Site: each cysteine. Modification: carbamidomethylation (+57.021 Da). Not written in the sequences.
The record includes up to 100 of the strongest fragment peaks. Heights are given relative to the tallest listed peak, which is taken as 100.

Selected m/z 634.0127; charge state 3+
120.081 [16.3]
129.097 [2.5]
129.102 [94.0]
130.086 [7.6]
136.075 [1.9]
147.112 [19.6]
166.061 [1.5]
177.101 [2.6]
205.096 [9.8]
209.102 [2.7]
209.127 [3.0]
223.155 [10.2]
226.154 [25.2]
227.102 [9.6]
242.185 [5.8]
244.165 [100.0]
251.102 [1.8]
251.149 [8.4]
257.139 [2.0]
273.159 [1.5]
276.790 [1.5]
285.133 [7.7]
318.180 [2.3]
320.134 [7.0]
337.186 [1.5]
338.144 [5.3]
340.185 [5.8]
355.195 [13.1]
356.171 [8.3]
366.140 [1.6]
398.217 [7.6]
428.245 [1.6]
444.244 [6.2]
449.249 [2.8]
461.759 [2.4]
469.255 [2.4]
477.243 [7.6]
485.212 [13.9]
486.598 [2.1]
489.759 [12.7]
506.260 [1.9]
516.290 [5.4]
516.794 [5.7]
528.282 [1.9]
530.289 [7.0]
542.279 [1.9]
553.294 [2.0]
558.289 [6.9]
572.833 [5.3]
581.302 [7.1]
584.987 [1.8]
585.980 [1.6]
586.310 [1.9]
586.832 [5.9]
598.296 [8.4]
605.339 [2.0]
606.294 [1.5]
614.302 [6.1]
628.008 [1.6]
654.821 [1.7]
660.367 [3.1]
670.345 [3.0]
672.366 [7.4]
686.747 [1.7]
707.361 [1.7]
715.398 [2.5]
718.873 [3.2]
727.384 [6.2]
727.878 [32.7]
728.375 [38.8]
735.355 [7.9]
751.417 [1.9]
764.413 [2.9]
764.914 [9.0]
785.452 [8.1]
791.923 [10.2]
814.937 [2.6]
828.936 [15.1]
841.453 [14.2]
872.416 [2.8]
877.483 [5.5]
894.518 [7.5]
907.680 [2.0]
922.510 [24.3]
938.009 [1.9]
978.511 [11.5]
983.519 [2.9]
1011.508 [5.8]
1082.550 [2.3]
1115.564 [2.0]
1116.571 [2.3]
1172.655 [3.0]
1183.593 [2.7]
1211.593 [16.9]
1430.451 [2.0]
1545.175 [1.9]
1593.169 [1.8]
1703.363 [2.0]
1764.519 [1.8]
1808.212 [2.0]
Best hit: FGIKPEIHHIFHAEPK (0.99)
Elemental formula: C91H134N24O21
Calculated monoisotopic mass: 1899.0155 Da
Explained intensity: 82%
Source protein: Dolichyl-diphosphooligosaccharide--protein glycosyltransferase subunit SWP1 (SWP1, Q02795)
Location: 174-189
Measured neutral mass: 1899.016 Da
What each peak is: 147.112 y(1), 244.165 y(2), 444.244 y(4), 581.302 y(5), 728.375 y(6), 841.453 y(7), 978.511 y(8), 489.759 y(8)++, 1115.564 y(9), 558.289 y(9)++, 727.878 y(12)++, 791.923 y(13)++, 528.282 y(13)+++, 584.987 y(15)+++, 205.096 b(2), 318.180 b(3), 672.366 b(6), 785.452 b(7), 922.510 b(8), 461.759 b(8)++, 530.289 b(9)++, 1172.655 b(10), 586.832 b(10)++, 660.367 b(11)++, 764.413 b(13)++, 828.936 b(14)++, 129.102 y(1)-H2O, 130.086 y(1)-NH3, 226.154 y(2)-H2O, 355.195 y(3)-H2O, 670.345 y(11)-H2O++, 718.873 y(12)-H2O++, 177.101 a(2), 894.518 a(8), 628.008 parent-H2O+++, 209.102 int HA, 223.155 int IH-CO, 227.102 int PE, 242.185 int IK, 251.149 int IH, 257.139 int FH-CO, 285.133 int FH, 320.134 int HAE-H2O, 338.144 int HAE, 340.185 int PEI, 356.171 int FHA, 398.217 int HIF, 469.255 int IFHA, 477.243 int PEIH, 485.212 int FHAE, 614.302 int PEIHH, 727.384 int PEIHHI, 120.081 imm. F, 1116.571 y(9) isotope

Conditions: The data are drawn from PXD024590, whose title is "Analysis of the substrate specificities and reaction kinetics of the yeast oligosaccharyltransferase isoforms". Derived from Saccharomyces cerevisiae. Sample conditions: strain: BY4742 derivative; material: purified oligosaccharyltransferase complex; genotype: OST3 complex only (ost6 deletion, OST3 overexpression, OST4-1D4 tag); extract: tryptic peptides, EndoH deglycosylated. Cleaved with trypsin. The instrument in this experiment was Q Exactive; ions were fragmented by HCD.